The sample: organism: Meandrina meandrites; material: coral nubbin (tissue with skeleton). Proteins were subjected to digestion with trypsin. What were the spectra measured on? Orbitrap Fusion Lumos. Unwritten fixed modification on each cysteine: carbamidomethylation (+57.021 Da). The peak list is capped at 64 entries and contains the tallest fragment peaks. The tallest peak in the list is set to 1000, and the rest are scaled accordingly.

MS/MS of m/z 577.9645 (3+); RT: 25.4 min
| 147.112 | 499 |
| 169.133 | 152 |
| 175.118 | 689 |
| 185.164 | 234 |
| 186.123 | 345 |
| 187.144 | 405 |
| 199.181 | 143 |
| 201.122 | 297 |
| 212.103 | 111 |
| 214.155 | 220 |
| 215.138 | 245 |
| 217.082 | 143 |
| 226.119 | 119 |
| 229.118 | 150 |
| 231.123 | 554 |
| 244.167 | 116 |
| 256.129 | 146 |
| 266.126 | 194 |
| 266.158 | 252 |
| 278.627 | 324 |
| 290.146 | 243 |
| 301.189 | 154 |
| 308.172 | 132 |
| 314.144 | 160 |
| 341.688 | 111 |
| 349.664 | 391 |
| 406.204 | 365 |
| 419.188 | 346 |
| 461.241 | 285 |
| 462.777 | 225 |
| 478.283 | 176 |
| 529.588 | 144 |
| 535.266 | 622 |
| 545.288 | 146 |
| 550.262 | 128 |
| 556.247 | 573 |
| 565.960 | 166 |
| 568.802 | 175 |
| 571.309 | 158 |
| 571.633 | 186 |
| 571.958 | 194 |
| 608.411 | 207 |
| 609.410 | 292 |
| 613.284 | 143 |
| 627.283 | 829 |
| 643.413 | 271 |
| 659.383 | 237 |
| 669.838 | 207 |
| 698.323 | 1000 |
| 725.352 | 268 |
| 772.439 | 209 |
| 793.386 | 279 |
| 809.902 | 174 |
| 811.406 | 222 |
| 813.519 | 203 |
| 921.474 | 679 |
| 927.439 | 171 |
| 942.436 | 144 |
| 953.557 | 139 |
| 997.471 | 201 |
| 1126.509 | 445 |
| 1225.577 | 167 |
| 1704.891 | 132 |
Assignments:
y1 +R 175.118
y2 +D 290.146
y3 +E 419.188
y4 +H 556.247
y4 2+ 278.627
y5 +A 627.283
y5 2+ 314.144
y6 +A 698.323
y6 2+ 349.664
y7 +I 811.406
y7 2+ 406.204
y9 +AD 997.471
y10 +E 1126.509
y11 +V 1225.577
y11 2+ 613.284
y12 2+ +L 669.838
y14 3+ +HQ 535.266
b2 +KH 266.158
b8 921.474
b8 2+ 461.241
y7-H2O 793.386
y13-NH3 2+ 725.352
precursor-H2O 3+ 571.958
int. VE-CO 201.122
int. VE 229.118
int. HQ 266.126
Shortlist: {"KHQLVEADIAAHEDR": 0.99}
Elemental formula: C73H118N24O25 | Calculated mass: 1730.8700 Da | Precursor mass error: +1.0 ppm | Cleavages seen: 13 of 14 | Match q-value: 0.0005 | Precursor neutral mass: 1730.872 Da | Residues the ladder does not order: A7-D8